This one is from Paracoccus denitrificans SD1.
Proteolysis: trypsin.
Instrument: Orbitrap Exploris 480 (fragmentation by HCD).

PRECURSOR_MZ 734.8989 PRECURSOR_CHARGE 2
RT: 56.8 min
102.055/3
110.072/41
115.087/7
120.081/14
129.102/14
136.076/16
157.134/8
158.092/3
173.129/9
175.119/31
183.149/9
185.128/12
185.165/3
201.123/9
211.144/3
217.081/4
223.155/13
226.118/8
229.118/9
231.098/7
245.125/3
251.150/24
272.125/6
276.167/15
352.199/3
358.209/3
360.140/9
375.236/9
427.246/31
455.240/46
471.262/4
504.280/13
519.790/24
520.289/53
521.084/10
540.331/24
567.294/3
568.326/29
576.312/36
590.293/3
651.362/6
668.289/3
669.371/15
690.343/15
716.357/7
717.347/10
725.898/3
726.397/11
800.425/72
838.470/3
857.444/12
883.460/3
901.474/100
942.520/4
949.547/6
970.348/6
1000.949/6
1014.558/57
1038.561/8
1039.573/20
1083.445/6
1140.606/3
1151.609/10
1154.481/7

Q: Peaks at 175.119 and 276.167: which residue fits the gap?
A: The gap amounts to 101.048; the matching residue is threonine (T) at residue mass 101.048.

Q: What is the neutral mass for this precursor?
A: 1467.783 Da, where the mass equals 2 times (m/z − 1.00728).

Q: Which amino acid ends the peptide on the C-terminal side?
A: That is arginine (R).

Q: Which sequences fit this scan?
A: FGLHITPIGQETR
Match confidence: very strong
Next best: none

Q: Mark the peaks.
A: 175.119 y1; 276.167 y2; 590.293 y5; 800.425 y7; 901.474 y8; 1014.558 y9; 1151.609 y10; 576.312 y10++; 455.240 b4; 568.326 b5; 669.371 b6; 158.092 y1-NH3; 883.460 y8-H2O; 651.362 b6-H2O; 427.246 a4; 540.331 a5; 725.898 parent-H2O++; 183.149 int PI-CO; 211.144 int PI; 223.155 int LH-CO; 231.098 int ET; 251.150 int LH; 352.199 int HIT; 102.055 E immonium; 110.072 H immonium; 120.081 F immonium

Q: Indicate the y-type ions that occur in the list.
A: y1, y2, y5, y7, y8, y9 and y10.